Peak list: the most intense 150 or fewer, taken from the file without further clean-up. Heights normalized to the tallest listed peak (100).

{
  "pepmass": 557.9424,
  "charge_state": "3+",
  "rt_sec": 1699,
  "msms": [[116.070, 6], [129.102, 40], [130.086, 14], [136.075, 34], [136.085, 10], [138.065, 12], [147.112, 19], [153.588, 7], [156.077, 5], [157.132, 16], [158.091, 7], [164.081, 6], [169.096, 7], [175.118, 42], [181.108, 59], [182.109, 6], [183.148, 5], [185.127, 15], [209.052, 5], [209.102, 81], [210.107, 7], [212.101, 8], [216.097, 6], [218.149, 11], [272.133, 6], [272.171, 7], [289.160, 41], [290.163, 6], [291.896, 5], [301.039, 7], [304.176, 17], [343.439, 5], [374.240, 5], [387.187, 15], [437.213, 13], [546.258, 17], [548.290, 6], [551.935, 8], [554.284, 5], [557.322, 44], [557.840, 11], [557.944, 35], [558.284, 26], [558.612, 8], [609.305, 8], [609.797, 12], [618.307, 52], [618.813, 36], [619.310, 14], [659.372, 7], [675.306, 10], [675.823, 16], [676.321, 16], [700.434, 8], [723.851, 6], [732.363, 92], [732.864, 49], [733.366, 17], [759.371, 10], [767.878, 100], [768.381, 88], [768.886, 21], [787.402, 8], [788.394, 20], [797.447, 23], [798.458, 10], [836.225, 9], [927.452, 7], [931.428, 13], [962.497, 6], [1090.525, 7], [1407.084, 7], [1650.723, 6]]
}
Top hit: HALDQYRLEQENR
Assignment confidence: 99%
Molecular formula: C70H110N24O24; Error: -4.2 ppm; Backbone bonds with an ion: 10 of 12; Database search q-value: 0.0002; From protein: Nitrogen assimilation regulatory protein NtrX (ntrX, A0A0K2G9K9); Protein positions: 116-128; Taxon: Nitrospira moscoviensis
Assigned peaks:
175.118 → y(1)
289.160 → y(2)
546.258 → y(4)
675.306 → y(5)
788.394 → y(6)
554.284 → y(8)(2+)
618.307 → y(9)(2+)
675.823 → y(10)(2+)
732.363 → y(11)(2+)
767.878 → y(12)(2+)
209.102 → b(2)
437.213 → b(4)
158.091 → y(1)-17
272.133 → y(2)-17
927.452 → y(7)-17
1090.525 → y(8)-17
609.305 → y(9)-18(2+)
609.797 → y(9)-17(2+)
723.851 → y(11)-17(2+)
759.371 → y(12)-17(2+)
304.176 → b(3)-18
181.108 → a(2)
551.935 → precursor-18(3+)
557.944 → precursor(3+)
157.132 → internal-AL-28
185.127 → internal-AL
136.075 → immonium Y
182.109 → a(2) M+1
210.107 → b(2) M+1
290.163 → y(2) M+1
558.284 → precursor(3+) M+1
618.813 → y(9)(2+) M+1
619.310 → y(9)(2+) M+2
676.321 → y(10)(2+) M+1
732.864 → y(11)(2+) M+1
733.366 → y(11)(2+) M+2
768.381 → y(12)(2+) M+1
768.886 → y(12)(2+) M+2

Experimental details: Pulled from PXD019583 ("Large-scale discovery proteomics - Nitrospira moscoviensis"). Organism: Nitrospira moscoviensis. Experimental condition: run type: fraction series; strain: M-1; genome: NZ_CP011801.1; material: cells; medium: NOB mineral salts medium with nitrite; setting: membrane bioreactor, steady state; extract: soluble protein fraction, high pH reversed-phase fractionated; fraction: high pH fraction 3. The protease here was trypsin. Analysis was carried out on Q Exactive.